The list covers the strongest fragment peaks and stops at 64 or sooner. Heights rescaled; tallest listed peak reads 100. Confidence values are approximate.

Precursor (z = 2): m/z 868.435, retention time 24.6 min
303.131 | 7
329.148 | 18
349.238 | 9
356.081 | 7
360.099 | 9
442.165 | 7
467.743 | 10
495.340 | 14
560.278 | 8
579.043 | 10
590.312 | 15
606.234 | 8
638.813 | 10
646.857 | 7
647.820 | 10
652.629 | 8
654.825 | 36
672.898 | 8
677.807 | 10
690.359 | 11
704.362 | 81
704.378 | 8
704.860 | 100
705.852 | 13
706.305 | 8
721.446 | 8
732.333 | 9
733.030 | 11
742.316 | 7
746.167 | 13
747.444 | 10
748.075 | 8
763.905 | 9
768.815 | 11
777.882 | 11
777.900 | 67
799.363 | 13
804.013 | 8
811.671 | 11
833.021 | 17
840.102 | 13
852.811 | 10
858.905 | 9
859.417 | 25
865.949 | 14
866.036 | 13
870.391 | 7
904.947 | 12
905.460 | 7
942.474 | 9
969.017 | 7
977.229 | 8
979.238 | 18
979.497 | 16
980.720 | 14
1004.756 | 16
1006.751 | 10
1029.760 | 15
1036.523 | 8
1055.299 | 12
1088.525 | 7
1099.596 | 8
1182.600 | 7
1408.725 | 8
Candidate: LPRKPEEVDDEVFY
Match probability: 0.90
Chemical formula: C79H118N18O26 | Calculated monoisotopic mass: 1734.8465 Da | Explained intensity: 41% | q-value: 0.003 | Source protein: Ornithine transcarbamylase, mitochondrial (Otc, P11725) | Location: 304-317 | Organism: Mus musculus | Neutral mass: 1734.855 Da | Order not shown by the fragments: L1-K4, P5-E6, E7-D10
Marked peaks: [(704.86, "b12^2+ iso1"), (704.36, "b12^2+"), (777.90, "b13^2+"), (654.83, "b11^2+"), (859.42, "prec-H2O^2+"), (329.15, "y2"), (590.31, "b10^2+"), (495.34, "b4"), (349.24, "b3-H2O"), (721.45, "b6")]

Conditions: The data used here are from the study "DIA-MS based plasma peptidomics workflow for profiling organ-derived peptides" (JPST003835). Sampled organism(s): Mus musculus. Conditions of this sample: material: liver; extract: endogenous peptide extract. Note that the peptides were measured with no protease digestion. The peptides were measured on timsTOF HT.